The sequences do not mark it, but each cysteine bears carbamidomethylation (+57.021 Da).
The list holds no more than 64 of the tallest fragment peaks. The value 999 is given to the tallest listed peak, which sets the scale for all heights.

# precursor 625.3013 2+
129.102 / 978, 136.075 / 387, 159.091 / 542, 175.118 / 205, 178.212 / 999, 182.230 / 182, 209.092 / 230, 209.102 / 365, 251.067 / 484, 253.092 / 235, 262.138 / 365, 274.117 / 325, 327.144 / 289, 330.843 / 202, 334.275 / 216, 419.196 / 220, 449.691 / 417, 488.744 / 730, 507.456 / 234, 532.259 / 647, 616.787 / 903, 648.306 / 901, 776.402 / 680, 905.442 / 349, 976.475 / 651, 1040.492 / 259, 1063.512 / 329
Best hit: WSAEKSWAER - 99%
Calculated mass: 1248.5887 Da
Mass error: -0.6 ppm
Explained intensity: 53%
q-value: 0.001
Neutral mass: 1248.588 Da
Residues the ladder does not order: S6-E9
Peaks accounted for:
m/z 159.091: W immonium
m/z 175.118: y1
m/z 274.117: b2
m/z 327.144: b3-H2O
m/z 488.744: y8²⁺
m/z 532.259: y9²⁺
m/z 616.787: prec-NH3²⁺
m/z 648.306: y5
m/z 776.402: y6
m/z 905.442: y7
m/z 976.475: y8
m/z 1063.512: y9

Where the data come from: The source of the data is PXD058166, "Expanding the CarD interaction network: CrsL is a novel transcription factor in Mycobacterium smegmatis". Species sampled: Mycolicibacterium smegmatis. Sample details: material: cells; genotype: CarD-FLAG; treatment: anhydrotetracycline induction; dose: 1 ng/mL anhydrotetracycline; time: exponential phase (6 h); medium: Middlebrook 7H9 with 0.2% glycerol and 0.05% Tween 80; extract: anti-FLAG immunoprecipitation eluate. The digestion used trypsin. Note that the data were acquired on Orbitrap Fusion Lumos with HCD fragmentation.